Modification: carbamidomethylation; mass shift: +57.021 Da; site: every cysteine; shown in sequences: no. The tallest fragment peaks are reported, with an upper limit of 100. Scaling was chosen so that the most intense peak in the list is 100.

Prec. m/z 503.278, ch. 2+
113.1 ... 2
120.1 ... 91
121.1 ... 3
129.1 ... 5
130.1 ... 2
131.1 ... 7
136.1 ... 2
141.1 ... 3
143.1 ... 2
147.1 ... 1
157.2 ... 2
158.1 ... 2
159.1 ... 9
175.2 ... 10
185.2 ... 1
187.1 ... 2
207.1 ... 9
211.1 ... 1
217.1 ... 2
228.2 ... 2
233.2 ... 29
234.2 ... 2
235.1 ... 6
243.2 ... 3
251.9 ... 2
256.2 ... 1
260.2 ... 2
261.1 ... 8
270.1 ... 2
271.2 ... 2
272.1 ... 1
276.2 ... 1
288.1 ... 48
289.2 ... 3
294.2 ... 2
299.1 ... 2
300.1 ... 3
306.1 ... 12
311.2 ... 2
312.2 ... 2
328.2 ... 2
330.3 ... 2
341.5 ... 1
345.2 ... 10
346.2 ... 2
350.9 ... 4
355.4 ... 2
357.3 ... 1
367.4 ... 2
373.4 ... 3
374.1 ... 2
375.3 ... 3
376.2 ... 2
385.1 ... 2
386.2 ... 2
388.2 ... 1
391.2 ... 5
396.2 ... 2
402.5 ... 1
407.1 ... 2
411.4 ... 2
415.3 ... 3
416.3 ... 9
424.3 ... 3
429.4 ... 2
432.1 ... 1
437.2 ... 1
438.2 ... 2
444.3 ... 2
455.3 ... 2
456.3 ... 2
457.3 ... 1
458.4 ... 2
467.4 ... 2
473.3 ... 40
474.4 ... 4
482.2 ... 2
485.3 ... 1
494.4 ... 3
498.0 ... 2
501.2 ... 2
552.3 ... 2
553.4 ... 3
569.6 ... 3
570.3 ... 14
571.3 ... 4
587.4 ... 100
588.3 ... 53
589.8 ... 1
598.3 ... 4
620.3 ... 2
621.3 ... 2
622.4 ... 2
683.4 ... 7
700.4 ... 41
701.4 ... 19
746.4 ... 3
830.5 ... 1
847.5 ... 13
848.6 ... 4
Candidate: ASFINGAGIR
Certainty: more likely than not, 70%
Not ruled out: ASFINGAGLR (less likely, 30%)
Neutral mass: 1004.541 Da
Marked peaks (top candidate):
| m/z | ion |
|---|---|
| 120.1 | immonium F |
| 131.1 | a2 |
| 141.1 | b2-18 |
| 159.1 | b2 |
| 175.2 | y1 |
| 271.2 | y2-17 |
| 288.1 | y2 or b3-18 |
| 306.1 | b3 |
| 328.2 | y3-17 |
| 345.2 | y3 |
| 391.2 | a4 |
| 416.3 | y4 |
| 424.3 | y8^2 |
| 456.3 | y5-17 |
| 473.3 | y5 |
| 474.4 | y5+i |
| 494.4 | prec-18^2 |
| 570.3 | y6-17 |
| 571.3 | y6-17+i |
| 587.4 | y6 |
| 683.4 | y7-17 |
| 700.4 | y7 |
| 701.4 | y7+i |
| 847.5 | y8 |
| 848.6 | y8+i |

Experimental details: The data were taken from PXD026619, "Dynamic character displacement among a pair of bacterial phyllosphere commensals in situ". The study's record names Rhizobium sp. Leaf68 and Sphingomonas sp. Leaf257. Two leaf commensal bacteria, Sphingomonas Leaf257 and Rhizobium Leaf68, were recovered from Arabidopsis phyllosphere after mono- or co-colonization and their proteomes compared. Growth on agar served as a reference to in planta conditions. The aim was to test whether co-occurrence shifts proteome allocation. The proteins had been digested by trypsin. MS instrument: Orbitrap Fusion | fragmentation: HCD. Fragments were measured at unit resolution, so match them within 0.5 m/z.